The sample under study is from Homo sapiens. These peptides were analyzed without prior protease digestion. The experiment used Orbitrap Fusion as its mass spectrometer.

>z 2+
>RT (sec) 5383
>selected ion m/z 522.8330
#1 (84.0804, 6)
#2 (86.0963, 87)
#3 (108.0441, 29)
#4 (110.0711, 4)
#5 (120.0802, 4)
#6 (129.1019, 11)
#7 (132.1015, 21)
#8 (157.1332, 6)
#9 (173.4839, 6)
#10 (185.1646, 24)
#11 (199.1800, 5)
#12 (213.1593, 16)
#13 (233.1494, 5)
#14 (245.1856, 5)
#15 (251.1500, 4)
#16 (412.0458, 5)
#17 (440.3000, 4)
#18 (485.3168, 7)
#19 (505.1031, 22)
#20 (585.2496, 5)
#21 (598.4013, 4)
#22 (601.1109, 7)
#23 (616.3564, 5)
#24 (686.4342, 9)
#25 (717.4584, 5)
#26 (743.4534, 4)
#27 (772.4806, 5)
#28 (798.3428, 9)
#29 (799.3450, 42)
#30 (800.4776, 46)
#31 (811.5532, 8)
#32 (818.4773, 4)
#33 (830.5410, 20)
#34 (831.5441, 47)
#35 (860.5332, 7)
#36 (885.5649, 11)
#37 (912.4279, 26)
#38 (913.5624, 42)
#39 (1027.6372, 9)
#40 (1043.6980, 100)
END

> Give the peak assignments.
132.10 → y1
245.19 → y2
860.53 → y7
440.30 → b4
686.43 → b6
800.48 → b7
913.56 → b8
157.13 → a2
772.48 → a7
885.56 → a8
86.10 → imm L/I
120.08 → imm F

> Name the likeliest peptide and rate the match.
ALVRFVNLI, probability 98%

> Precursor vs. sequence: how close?
Theory gives m/z 522.8319; the error is then +2.2 ppm.

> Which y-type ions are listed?
y1, y2 and y7.